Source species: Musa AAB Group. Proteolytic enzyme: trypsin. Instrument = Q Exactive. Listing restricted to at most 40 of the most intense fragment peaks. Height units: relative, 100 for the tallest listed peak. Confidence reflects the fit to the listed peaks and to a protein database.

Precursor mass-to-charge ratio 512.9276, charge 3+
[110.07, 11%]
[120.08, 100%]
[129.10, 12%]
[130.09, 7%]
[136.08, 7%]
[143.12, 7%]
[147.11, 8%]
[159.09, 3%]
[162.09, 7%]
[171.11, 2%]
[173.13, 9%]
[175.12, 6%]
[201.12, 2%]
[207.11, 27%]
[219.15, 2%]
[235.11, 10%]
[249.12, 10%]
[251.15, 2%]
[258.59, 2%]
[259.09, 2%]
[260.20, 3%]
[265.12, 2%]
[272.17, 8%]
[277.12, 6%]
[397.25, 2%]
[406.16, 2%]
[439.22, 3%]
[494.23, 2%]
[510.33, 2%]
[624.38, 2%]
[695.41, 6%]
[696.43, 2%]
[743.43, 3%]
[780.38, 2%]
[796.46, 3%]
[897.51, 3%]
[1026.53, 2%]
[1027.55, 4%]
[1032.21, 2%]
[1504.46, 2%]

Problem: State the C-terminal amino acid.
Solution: That is lysine (K).

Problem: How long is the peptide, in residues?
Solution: 13 residues.

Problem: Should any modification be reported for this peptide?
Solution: Modifications to report: none.

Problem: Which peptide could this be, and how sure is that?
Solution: FSFEETTANLHLK
Confidence: 0.99

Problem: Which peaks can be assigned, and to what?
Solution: [(110.07, "imm. H"), (120.08, "imm. F"), (129.10, "y1-H2O+"), (130.09, "y1-NH3+"), (147.11, "y1+"), (207.11, "a2+"), (235.11, "b2+"), (249.12, "internal FE-CO"), (251.15, "internal LH"), (259.09, "internal EE"), (260.20, "y2+"), (277.12, "internal FE"), (397.25, "y3+"), (406.16, "internal FEE"), (510.33, "y4+"), (624.38, "y5+"), (695.41, "y6+"), (796.46, "y7+"), (897.51, "y8+"), (1026.53, "y9+")]

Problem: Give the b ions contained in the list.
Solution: b2.